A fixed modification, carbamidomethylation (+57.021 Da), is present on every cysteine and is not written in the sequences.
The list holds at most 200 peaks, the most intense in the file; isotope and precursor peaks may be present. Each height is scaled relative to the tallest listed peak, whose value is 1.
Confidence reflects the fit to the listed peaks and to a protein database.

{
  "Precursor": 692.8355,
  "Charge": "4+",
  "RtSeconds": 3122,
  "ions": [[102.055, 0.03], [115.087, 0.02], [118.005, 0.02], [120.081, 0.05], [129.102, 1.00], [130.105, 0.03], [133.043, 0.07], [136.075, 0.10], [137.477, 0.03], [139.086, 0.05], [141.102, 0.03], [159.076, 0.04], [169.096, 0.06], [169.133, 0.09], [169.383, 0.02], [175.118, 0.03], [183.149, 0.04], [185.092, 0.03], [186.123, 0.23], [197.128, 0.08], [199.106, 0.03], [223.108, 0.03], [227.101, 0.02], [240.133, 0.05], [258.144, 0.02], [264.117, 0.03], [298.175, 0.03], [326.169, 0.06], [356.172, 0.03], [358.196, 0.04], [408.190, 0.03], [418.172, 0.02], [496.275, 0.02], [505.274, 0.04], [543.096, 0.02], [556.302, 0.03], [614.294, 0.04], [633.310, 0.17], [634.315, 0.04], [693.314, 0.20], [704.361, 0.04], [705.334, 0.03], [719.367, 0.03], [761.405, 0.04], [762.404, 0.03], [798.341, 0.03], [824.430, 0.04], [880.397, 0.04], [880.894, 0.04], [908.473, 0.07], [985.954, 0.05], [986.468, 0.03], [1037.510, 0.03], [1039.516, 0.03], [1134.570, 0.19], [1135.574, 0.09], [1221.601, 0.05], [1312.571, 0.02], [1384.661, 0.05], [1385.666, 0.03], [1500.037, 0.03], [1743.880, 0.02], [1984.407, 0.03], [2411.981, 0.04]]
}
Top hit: GKPVEKCPLSGACYSPEFKGQICR (confidence 0.90)
Mods: only the fixed ones | Mass error: -4.2 ppm | Intensity explained: 42% | Cleavages seen: 10 of 23 | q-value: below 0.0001 | Observed mass: 2767.313 Da
Peaks accounted for: E immonium at 102.06, F immonium at 120.08, C(cam) immonium at 133.04, Y immonium at 136.08, b2-NH3 at 169.10, y1 at 175.12, b2 at 186.12, int. LSG-H2O at 240.13, int. LSG at 258.14, int. PLS at 298.18, int. PVE at 326.17, int. EKC at 418.17, b9-H2O 2+ at 496.28, b9 2+ at 505.27, int. PVEKC at 614.29, y5 at 633.31, y5 isotope at 634.32, y6 at 761.41, y6 isotope at 762.40, y15 2+ at 880.40, y15 2+ isotope at 880.89, y7 at 908.47, y8 at 1037.51, y9 at 1134.57, y9 isotope at 1135.57, y10 at 1221.60, b13 at 1384.66, b13 isotope at 1385.67

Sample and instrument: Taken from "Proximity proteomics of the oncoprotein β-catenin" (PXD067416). Sample source (organism): Homo sapiens. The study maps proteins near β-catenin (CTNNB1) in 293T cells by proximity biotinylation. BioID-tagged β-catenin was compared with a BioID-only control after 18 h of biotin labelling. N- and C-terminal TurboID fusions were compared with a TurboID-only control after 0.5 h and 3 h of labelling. Recorded for this sample: strain: HEK293T; material: cells, streptavidin pull-down of biotinylated proteins; treatment: biotin; dose: 500 µM biotin; time: 3 h biotin labelling; medium: DMEM with 10% fetal bovine serum. The peptides result from digestion with trypsin. Instrument and fragmentation method: LTQ Orbitrap Velos, HCD.